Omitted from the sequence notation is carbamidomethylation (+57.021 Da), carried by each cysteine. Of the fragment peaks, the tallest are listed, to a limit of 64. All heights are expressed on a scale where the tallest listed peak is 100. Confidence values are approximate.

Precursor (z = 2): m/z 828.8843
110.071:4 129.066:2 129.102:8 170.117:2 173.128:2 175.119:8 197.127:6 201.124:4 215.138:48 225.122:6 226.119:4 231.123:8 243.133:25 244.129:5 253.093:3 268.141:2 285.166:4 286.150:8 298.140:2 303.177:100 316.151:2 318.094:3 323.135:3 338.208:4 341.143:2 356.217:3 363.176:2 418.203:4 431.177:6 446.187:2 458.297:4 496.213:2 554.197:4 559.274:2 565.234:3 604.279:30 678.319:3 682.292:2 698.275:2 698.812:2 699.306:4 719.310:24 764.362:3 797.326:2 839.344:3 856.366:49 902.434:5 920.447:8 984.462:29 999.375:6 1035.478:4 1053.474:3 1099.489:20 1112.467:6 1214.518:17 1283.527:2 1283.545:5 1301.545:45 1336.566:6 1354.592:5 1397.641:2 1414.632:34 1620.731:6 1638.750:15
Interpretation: EILSDDKHDWDQR
Assignment confidence: 99%
Close rivals: -
PTMs: none | Chemical formula: C70H105N21O26 | Monoisotopic mass: 1655.7540 Da | Cleavages seen: 12 of 12 | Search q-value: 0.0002
Labelled peaks: immonium H = 110.071; LS-CO internal = 173.128; y1 = 175.119; LS internal = 201.124; a2 = 215.138; b2-H2O = 225.122; b2 = 243.133; DK internal = 244.129; HD internal = 253.093; y2-H2O = 285.166; y2-NH3 = 286.150; LSD-H2O internal = 298.140; y2 = 303.177; LSD internal = 316.151; SDD internal = 318.094; b3-H2O = 338.208; b3 = 356.217; y3 = 418.203; LSDD internal = 431.177; SDDK internal = 446.187; DDKH internal = 496.213; HDWD internal = 554.197; y4 = 604.279; y11-H2O++ = 698.812; y11-NH3++ = 699.306; y5 = 719.310; y12++ = 764.362; y6-NH3 = 839.344; y6 = 856.366; b8-H2O = 920.447; y7 = 984.462; b9-H2O = 1035.478; b9 = 1053.474; y8 = 1099.489; y9 = 1214.518; y10-H2O = 1283.545; y10 = 1301.545; b11-H2O = 1336.566; b11 = 1354.592; y11 = 1414.632

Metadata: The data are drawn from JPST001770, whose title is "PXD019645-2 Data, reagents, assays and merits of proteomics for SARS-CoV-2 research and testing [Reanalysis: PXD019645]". The digesting enzyme was trypsin. These spectra were measured on Orbitrap Fusion Lumos.